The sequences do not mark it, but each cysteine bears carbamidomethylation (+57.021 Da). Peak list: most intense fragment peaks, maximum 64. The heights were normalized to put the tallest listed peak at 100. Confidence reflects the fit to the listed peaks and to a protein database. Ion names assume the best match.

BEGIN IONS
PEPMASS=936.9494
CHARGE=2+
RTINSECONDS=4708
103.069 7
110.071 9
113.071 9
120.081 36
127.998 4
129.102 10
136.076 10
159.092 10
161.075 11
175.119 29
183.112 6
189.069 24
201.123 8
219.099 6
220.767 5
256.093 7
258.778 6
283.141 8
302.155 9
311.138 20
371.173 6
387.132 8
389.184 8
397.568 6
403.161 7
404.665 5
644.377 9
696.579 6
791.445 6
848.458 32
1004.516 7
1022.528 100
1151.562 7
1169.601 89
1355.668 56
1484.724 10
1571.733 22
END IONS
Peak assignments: {"imm. F": 120.08, "imm. W": 159.09, "a2": 161.08, "y1": 175.12, "internal-LS-H2O": 183.11, "b2": 189.07, "internal-LS": 201.12, "b3": 302.16, "b4-H2O": 371.17, "b4": 389.18, "internal-SEW": 403.16, "y5": 644.38, "y6": 791.45, "y7": 848.46, "y9-H2O": 1004.52, "y9": 1022.53, "y10-H2O": 1151.56, "y10": 1169.60, "y11": 1355.67, "y12": 1484.72, "y13": 1571.73}
Peptide call: GMLSEWFSSGFLNLER
Chance of being right: 0.99
Other possibilities: n/a
Mass error: -1.8 ppm
Cleavages seen: 10 of 15
From protein: Malonyl-CoA decarboxylase, mitochondrial (MLYCD, O95822)
Precursor neutral mass: 1871.884 Da
Stretches of unproven order: G1-M2, L12-E15

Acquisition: Species of origin: Homo sapiens. Recorded for this sample: run type: fraction series; material: kidney cortex biopsy, pooled; fraction: gel slice 13. Proteolysis: trypsin. The experiment used Q Exactive HF as its mass spectrometer.